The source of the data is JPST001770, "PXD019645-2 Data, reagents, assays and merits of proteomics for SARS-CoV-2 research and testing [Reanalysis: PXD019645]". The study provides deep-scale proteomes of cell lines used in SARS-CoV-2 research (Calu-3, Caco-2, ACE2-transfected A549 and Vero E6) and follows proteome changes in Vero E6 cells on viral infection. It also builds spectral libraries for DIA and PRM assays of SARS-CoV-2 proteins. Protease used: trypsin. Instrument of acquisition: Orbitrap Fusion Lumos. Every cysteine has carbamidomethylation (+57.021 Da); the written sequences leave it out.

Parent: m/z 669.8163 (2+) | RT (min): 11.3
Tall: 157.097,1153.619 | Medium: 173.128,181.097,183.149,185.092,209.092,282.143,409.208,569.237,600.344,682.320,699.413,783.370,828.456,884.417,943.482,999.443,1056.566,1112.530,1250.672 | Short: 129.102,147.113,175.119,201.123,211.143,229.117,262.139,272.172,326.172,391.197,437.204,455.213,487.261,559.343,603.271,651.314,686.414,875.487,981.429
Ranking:
1. EPLDTTLCFDK (prob. 99%)
Formula: C58H91N13O21S | Calculated monoisotopic mass: 1337.6173 Da | Mass error: +0.5 ppm | Share of listed intensity explained: 33% | Order not fixed by the main ion series: E1-P2
Interpreted peaks:
147.11 → y1
262.14 → y2
409.21 → y3
569.24 → y4
682.32 → y5
783.37 → y6
884.42 → y7
999.44 → y8
1112.53 → y9
455.21 → b4
129.10 → y1-H2O
391.20 → y3-H2O
981.43 → y8-H2O
209.09 → b2-H2O
437.20 → b4-H2O
326.17 → int(PLD)